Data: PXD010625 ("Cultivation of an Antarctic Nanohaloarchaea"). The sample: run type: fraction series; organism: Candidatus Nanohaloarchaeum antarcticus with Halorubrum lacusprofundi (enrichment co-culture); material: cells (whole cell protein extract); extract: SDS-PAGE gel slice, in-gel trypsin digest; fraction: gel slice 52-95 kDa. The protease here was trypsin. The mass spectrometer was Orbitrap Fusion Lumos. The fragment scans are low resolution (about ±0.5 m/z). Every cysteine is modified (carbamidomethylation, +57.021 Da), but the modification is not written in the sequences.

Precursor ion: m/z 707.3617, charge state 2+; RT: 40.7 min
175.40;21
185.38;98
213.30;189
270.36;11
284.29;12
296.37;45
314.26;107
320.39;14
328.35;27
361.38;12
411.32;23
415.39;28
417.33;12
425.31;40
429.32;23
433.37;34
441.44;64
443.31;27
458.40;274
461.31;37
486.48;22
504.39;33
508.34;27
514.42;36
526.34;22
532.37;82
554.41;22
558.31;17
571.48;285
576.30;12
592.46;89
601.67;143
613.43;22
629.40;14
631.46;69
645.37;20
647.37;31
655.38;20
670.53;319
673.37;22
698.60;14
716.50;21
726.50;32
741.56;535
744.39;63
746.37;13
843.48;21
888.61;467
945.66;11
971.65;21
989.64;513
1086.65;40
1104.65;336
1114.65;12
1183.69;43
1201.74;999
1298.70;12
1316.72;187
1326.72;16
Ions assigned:
175.40 y1
361.38 y2
458.40 y3
571.48 y4
670.53 y5
741.56 y6
888.61 y7
989.64 y8
1104.65 y9
1201.74 y10
601.67 y10^2+
1316.72 y11
213.30 b2
425.31 b4
526.34 b5
673.37 b6
744.39 b7
843.48 b8
441.44 y3-17
554.41 y4-17
971.65 y8-18
486.48 y8-18^2+
1086.65 y9-18
1183.69 y10-18
592.46 y10-18^2+
508.34 b5-18
655.38 b6-18
726.50 b7-18
185.38 a2
645.37 a6
716.50 a7
Proposed sequence: PDPDTFAVLPWR
How sure: 99%
Molecular formula: C67H96N16O18 | Calculated monoisotopic mass: 1412.7089 Da | Intensity explained: 86% | Backbone bonds with an ion: 11 of 11 | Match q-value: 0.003 | Specificity: one end was not made by the enzyme